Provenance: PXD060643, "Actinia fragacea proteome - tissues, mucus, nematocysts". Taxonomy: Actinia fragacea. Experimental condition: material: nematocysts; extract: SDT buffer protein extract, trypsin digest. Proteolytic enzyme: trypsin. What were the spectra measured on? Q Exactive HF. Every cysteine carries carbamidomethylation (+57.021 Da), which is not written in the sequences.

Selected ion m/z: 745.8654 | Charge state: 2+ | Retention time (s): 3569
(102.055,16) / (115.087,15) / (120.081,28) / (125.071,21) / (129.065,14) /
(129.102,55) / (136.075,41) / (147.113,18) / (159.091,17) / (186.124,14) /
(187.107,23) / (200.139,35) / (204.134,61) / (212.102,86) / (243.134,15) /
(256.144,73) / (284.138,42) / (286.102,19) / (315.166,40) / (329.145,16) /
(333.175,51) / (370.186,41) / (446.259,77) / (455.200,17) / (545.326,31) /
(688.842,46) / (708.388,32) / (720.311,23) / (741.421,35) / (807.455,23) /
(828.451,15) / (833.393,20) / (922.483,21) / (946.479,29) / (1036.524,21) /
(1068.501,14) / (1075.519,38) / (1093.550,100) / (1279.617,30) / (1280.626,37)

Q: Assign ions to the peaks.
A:
y1+ 147.113
y2+ 204.134
y3+ 333.175
y4+ 446.259
y5+ 545.326
y6+ 708.388
y7+ 807.455
y8+ 922.483
y9+ 1036.524
y10+ 1093.550
y11+ 1279.617
y12++ 688.842
b3+ 212.102
b5+ 455.200
y1-H2O+ 129.102
y2-H2O+ 186.124
y2-NH3+ 187.107
y3-H2O+ 315.166
int LE 243.134
int PW-CO 256.144
int PW 284.138
int NDV 329.145
E immonium 102.055
Y immonium 136.075
W immonium 159.091
y11+ isotope 1280.626

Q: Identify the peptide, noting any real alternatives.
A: GGPWGNDVYVLEGK 0.99